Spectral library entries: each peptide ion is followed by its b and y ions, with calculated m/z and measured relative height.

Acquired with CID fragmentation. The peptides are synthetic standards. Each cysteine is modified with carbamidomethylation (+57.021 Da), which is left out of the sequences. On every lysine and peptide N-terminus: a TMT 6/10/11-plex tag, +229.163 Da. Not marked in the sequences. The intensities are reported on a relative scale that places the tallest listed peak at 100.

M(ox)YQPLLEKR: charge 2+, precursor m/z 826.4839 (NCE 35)
377.206 | 11 b1
444.297 | 1 y5++
492.824 | 4 y6++
532.377 | 100 y2
540.269 | 10 b2
556.853 | 3 y7++
638.385 | 13 y8++
661.419 | 13 y3
668.328 | 30 b3
739.428 | 5 b8++
765.380 | 21 b4
774.503 | 8 y4
878.464 | 5 b5
887.588 | 2 y5
984.640 | 51 y6
991.548 | 6 b6
1112.699 | 13 y7
1120.591 | 57 b7
1275.762 | 30 y8
1477.849 | 12 b8

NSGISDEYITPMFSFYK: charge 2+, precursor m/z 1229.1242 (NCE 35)
344.213 | 1 b1
376.276 | 12 y1
431.245 | 3 b2
488.267 | 10 b3
539.339 | 13 y2
601.351 | 14 b4
625.328 | 2 y8++
681.870 | 1 y9++
686.407 | 11 y3
688.383 | 9 b5
763.402 | 2 y10++
773.440 | 22 y4
803.410 | 78 b6
885.437 | 5 y12++
920.508 | 20 y5
928.953 | 5 y13++
932.452 | 35 b7
985.495 | 3 y14++
1014.005 | 2 y15++
1051.548 | 11 y6
1057.521 | 3 y16++
1095.516 | 47 b8
1148.601 | 100 y7
1208.600 | 39 b9
1249.649 | 45 y8
1309.647 | 37 b10
1362.733 | 19 y9
1406.700 | 3 b11
1525.796 | 16 y10
1537.741 | 6 b12
1654.839 | 24 y11
1684.809 | 4 b13
1769.866 | 3 y12
1771.841 | 4 b14
1856.898 | 8 y13
1918.909 | 2 b15
1969.982 | 1 y14

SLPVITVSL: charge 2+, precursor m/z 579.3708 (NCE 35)
219.134 | 43 y2
318.202 | 29 y3
419.250 | 43 y4
532.334 | 29 y5
626.407 | 43 b4
739.492 | 100 b5
840.539 | 86 b6
841.539 | 43 y8
939.608 | 100 b7

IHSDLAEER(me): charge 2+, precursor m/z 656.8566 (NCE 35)
189.135 | 9 y1
316.174 | 4 y5++
318.177 | 63 y2
341.690 | 11 b4++
343.254 | 38 b1
373.688 | 1 y6++
398.232 | 9 b5++
433.750 | 12 b6++
447.220 | 3 y3
480.313 | 20 b2
485.733 | 15 y8++
498.272 | 15 b7++
518.257 | 5 y4
562.793 | 10 b8++
567.345 | 9 b3
631.341 | 100 y5
682.372 | 98 b4
746.368 | 12 y6
795.456 | 18 b5
833.400 | 37 y7
866.493 | 23 b6
970.459 | 93 y8
995.536 | 86 b7
1124.578 | 30 b8